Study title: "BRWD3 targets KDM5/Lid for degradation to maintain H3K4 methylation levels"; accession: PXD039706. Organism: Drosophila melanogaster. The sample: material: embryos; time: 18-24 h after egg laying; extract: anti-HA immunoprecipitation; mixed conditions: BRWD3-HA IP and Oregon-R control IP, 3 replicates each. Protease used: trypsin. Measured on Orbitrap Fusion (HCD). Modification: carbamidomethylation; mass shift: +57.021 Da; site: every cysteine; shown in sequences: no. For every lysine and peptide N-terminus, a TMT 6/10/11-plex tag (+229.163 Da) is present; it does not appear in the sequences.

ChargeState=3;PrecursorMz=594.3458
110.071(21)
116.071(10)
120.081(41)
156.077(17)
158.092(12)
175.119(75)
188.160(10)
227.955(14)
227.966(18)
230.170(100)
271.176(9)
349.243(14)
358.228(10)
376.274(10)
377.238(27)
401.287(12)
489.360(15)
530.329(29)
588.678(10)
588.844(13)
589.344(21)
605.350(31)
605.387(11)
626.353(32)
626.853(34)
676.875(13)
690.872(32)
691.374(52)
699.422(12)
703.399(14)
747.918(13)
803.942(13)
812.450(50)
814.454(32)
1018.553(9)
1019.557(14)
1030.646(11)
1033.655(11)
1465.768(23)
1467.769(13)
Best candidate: FLDSSKDEIIR - 0.99
Monoisotopic mass: 1780.0136 Da
Cleavages seen: 5 of 10
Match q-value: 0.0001
From protein: Proteasome subunit alpha type-1 (Prosalpha6, P12881)
Location: 179-189
Protein's organism: Drosophila melanogaster
Neutral mass: 1780.016 Da
Stretches of unproven order: L2-D3, S4-D7
Peaks accounted for:
230.170 cleaved tag
175.119 y1
691.374 b8^2 13C
120.081 immonium F
626.853 b7^2 13C
690.872 b8^2
626.353 b7^2
605.350 b3
530.329 y4
377.238 b1
349.243 a1
588.844 y8^2
158.092 y1-17
401.287 y3
271.176 y2-17